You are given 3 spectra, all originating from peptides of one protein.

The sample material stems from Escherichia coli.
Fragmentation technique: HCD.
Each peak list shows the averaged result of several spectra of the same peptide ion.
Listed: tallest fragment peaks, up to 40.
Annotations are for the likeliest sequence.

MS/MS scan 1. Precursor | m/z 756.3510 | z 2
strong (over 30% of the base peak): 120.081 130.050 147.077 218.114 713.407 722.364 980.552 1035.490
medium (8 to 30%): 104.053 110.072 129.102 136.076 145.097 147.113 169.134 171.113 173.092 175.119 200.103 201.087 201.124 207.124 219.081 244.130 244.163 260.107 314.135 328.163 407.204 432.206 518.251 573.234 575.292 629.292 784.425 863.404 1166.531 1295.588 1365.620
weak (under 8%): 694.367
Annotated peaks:
147.077	y(1) +Q
218.114	y(2) +A
173.092	b(2) +TA
407.204	b(4) +PH
575.292	b(6) +PA
722.364	b(7) +F
1035.490	b(10) +PTD
518.251	b(10)²⁺
1166.531	b(11) +M
1365.620	b(13) +QA
130.050	y(1)-NH3
200.103	y(2)-H2O
201.087	y(2)-NH3
328.163	y(3)-H2O
145.097	a(2)
694.367	a(7)
260.107	int. MQ
314.135	int. PTD
573.234	int. PTDMQ
629.292	int. PAFPTD
104.053	immonium M
110.072	immonium H
120.081	immonium F
Best hit: TAPHPAFPTDMQAQ (0.99)

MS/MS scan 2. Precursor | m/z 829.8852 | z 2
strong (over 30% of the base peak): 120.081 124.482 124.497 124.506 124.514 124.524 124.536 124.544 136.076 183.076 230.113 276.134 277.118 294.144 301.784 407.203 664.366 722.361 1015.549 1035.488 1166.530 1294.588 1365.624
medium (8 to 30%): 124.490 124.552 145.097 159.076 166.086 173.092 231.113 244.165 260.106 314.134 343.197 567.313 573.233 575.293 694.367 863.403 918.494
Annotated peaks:
166.086	y(1) +F
294.144	y(2) +Q
173.092	b(2) +TA
407.203	b(4) +PH
575.293	b(6) +PA
722.361	b(7) +F
1035.488	b(10) +PTD
1166.530	b(11) +M
1294.588	b(12) +Q
1365.624	b(13) +A
276.134	y(2)-H2O
277.118	y(2)-NH3
145.097	a(2)
694.367	a(7)
314.134	int. PTD
573.233	int. PTDMQ
120.081	immonium F
Best hit: TAPHPAFPTDMQAQF (0.99)

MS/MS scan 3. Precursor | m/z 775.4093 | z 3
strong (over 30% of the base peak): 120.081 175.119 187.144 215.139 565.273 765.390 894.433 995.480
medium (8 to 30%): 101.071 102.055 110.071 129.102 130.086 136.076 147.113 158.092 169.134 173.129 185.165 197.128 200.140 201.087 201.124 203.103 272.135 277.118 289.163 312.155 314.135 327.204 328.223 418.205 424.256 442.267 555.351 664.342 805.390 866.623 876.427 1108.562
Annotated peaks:
175.119	y(1) +R
289.163	y(2) +N
418.205	y(3) +E
565.273	y(4) +F
664.342	y(5) +V
765.390	y(6) +T
894.433	y(7) +E
995.480	y(8) +T
1108.562	y(9) +I
215.139	b(2) +TL
328.223	b(3) +L
442.267	b(4) +N
555.351	b(5) +L
158.092	y(1)-NH3
272.135	y(2)-NH3
876.427	y(7)-H2O
197.128	b(2)-H2O
424.256	b(4)-H2O
187.144	a(2)
173.129	int. TV-CO
201.087	int. AE
201.124	int. TV
277.118	int. FE
327.204	int. NLV
102.055	immonium E
120.081	immonium F
Best hit: TLLNLVAEGTGFITETVFENR (0.99)

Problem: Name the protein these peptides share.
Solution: UDP-N-acetylglucosamine 1-carboxyvinyltransferase (murA, P0A749).

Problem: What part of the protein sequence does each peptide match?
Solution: TAPHPAFPTDMQAQ (296-309), TAPHPAFPTDMQAQF (296-310), TLLNLVAEGTGFITETVFENR (311-331).

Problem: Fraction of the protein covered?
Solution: That is 36 of 419 residues, so 9%.